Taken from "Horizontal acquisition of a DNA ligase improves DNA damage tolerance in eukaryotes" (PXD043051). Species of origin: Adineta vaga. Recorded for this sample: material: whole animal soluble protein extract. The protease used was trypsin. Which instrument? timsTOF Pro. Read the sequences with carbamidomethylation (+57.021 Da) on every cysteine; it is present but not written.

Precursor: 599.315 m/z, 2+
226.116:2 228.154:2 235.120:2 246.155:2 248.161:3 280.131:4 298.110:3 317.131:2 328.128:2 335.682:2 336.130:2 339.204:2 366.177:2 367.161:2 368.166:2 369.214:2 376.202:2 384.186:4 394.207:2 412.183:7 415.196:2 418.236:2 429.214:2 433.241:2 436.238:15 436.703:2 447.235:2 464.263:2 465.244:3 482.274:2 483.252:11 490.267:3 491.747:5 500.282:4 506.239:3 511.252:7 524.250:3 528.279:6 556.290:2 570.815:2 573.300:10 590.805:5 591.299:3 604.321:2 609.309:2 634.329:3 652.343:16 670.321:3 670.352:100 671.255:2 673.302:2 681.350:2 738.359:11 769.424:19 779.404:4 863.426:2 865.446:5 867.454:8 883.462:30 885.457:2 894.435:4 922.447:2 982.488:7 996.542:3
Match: GGSLNVPHTSTK [very high]
PTMs: none | Elemental formula: C50H84N16O18 | Calculated mass: 1196.6149 Da | Share of listed intensity explained: 67% | Observed mass: 1196.615 Da
Peak labels: internal PH 235.120, y2 248.161, y6++ 335.682, y7-H2O++ 376.202, b5-NH3 412.183, y4-H2O 418.236, b5 429.214, y4 436.238, y9-NH3++ 490.267, a6 500.282, b6-NH3 511.252, internal PHTST 524.250, b6 528.279, y11++ 570.815, y5 573.300, p-NH3++ 590.805, y6-H2O 652.343, y6 670.352, y7 769.424, b9 863.426, y8-H2O 865.446, y8 883.462, y9 996.542